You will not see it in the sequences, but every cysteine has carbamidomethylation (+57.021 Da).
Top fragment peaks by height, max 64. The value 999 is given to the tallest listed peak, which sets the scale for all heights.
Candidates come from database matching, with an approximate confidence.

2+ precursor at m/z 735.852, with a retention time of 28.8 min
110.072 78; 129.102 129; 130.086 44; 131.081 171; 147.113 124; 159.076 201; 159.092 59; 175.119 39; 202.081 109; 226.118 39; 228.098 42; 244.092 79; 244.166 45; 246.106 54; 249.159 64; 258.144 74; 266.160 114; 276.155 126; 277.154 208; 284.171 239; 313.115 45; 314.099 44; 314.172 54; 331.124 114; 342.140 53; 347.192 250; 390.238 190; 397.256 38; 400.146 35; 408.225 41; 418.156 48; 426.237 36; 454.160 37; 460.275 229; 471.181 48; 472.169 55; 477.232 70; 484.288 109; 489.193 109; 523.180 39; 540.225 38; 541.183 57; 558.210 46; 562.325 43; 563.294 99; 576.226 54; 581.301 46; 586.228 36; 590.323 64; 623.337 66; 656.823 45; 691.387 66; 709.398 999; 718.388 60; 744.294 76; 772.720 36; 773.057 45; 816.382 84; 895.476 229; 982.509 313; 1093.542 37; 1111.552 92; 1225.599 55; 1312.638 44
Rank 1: SASNESWPQSIHK (near certain, 99%)
Chemical formula: C63H95N19O22; Bonds covered: 10 of 12; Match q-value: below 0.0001; Order not fixed by the main ion series: S1-A2, P8-Q9
Assignments:
m/z 110.07: Imm-H
m/z 129.10: y1-H2O
m/z 130.09: y1-NH3
m/z 131.08: a2
m/z 147.11: y1
m/z 159.08: b2
m/z 159.09: Imm-W
m/z 202.08: int SN
m/z 226.12: int PQ
m/z 228.10: b3-H2O
m/z 244.09: int NE
m/z 246.11: b3
m/z 266.16: y2-H2O
m/z 284.17: y2
m/z 313.12: int SNE-H2O
m/z 331.12: int SNE
m/z 342.14: b4-H2O
m/z 397.26: y3
m/z 418.16: int SNES
m/z 426.24: int PQSI
m/z 471.18: b5-H2O
m/z 472.17: b5-NH3
m/z 484.29: y4
m/z 489.19: b5
m/z 558.21: b6-H2O
m/z 563.29: int PQSIH
m/z 576.23: b6
m/z 656.82: y11++
m/z 691.39: y6-H2O
m/z 709.40: y6
m/z 744.29: b7-H2O
m/z 895.48: y7
m/z 982.51: y8
m/z 1093.54: y9-H2O
m/z 1111.55: y9
m/z 1225.60: y10
m/z 1312.64: y11

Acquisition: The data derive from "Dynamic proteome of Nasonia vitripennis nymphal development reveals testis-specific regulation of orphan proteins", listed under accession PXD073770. The sample was obtained from Nasonia vitripennis. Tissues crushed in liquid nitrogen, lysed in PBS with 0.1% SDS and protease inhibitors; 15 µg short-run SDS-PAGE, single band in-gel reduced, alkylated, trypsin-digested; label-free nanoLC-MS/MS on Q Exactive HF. The proteins underwent trypsin digestion. The instrument was Q Exactive HF.